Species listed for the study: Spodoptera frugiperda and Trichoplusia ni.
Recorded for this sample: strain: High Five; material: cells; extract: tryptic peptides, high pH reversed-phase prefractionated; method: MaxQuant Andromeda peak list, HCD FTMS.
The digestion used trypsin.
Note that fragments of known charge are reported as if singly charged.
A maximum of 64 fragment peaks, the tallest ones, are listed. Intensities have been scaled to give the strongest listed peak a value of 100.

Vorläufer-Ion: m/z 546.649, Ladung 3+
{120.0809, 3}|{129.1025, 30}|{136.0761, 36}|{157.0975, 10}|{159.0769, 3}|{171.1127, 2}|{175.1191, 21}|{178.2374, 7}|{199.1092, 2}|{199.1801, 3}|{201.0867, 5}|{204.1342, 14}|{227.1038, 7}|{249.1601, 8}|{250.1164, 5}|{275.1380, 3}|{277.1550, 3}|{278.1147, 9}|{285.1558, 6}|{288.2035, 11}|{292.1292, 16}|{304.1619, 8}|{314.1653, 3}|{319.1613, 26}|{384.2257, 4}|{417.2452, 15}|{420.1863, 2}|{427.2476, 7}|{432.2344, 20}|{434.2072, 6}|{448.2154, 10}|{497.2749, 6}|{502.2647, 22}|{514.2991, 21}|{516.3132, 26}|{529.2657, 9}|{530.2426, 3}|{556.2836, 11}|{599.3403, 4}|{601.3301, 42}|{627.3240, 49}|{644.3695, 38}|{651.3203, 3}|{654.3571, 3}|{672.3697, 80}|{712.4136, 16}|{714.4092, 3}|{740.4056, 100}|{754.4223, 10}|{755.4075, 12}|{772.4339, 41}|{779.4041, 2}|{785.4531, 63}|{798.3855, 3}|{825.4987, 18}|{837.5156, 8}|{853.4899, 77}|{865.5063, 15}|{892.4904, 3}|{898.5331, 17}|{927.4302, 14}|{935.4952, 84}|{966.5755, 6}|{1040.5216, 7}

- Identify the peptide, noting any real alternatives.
  1. RLDNGALLLASPEIR | 0.99

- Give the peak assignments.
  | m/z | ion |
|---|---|
| 175.1191 | y(1)+ |
| 288.2035 | y(2)+ |
| 417.2452 | y(3)+ |
| 514.2991 | y(4)+ |
| 601.3301 | y(5)+ |
| 672.3697 | y(6)+ |
| 785.4531 | y(7)+ |
| 898.5331 | y(8)+ |
| 556.2836 | b(5)+ |
| 627.3240 | b(6)+ |
| 314.1653 | b(6)++ |
| 740.4056 | b(7)+ |
| 853.4899 | b(8)+ |
| 427.2476 | b(8)++ |
| 966.5755 | b(9)+ |
| 497.2749 | y(4)-NH3+ |
| 654.3571 | y(6)-H2O+ |
| 384.2257 | y(7)-H2O++ |
| 712.4136 | a(7)+ |
| 825.4987 | a(8)+ |
| 159.0769 | AS internal |
| 199.1092 | PE-CO internal |
| 227.1038 | PE internal |

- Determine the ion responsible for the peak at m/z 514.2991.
  Peak m/z 514.2991 -> y(4)+: the last 4 residues (PEIR), charge 1+.

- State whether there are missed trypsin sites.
  Yes: after R1 (1 in all).